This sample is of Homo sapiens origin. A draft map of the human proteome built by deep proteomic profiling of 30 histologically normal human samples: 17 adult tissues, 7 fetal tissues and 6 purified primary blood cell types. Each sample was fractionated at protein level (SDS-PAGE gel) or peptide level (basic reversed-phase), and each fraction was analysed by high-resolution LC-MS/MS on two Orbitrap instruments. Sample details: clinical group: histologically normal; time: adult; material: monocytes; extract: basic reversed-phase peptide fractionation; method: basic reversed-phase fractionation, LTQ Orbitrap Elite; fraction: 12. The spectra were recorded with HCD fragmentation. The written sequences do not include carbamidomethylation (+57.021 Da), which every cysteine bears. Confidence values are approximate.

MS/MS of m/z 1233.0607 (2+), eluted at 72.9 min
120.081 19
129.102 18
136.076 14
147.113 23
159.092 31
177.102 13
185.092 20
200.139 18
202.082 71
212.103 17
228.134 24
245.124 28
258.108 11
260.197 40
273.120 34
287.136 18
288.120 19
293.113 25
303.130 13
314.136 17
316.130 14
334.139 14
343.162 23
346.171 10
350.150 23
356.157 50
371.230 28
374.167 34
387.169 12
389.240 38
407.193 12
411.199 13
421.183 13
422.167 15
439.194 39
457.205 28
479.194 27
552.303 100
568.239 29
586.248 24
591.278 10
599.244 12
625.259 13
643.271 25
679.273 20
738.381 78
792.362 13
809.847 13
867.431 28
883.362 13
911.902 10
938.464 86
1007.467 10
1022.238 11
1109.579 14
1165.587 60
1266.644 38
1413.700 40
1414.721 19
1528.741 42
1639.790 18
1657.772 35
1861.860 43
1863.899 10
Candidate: SGGATTEGFEDFTGGIAEWYELK - 0.99
Modified residues: none; Formula: C111H157N25O39; Theoretical neutral mass: 2464.1071 Da; Protein: Calpain-2 catalytic subunit (CAPN2, P17655); Position in protein: 196-218; Order not fixed by the main ion series: S1-G3, T6-E7, G8-F9, G14-I16
Interpreted peaks: 120.081 is imm F, 129.102 is y1-H2O, 136.076 is imm Y, 147.113 is y1, 159.092 is imm W, 202.082 is b3, 228.134 is int. GGI, 245.124 is a4, 260.197 is y2, 273.120 is b4, 287.136 is int. GGAT, 288.120 is int. TEG, 293.113 is int. YE, 316.130 is int. EW, 334.139 is int. EGF, 346.171 is a5, 350.150 is int. WY, 356.157 is b5-H2O, 371.230 is y3-H2O, 374.167 is b5, 387.169 is int. AEW, 389.240 is y3, 457.205 is b6-H2O, 479.194 is int. EWY, 552.303 is y4, 586.248 is b7-H2O, 643.271 is b8-H2O, 738.381 is y5, 867.431 is y6, 938.464 is y7, 1165.587 is y10, 1266.644 is y11, 1413.700 is y12, 1528.741 is y13, 1657.772 is y14, 1861.860 is y16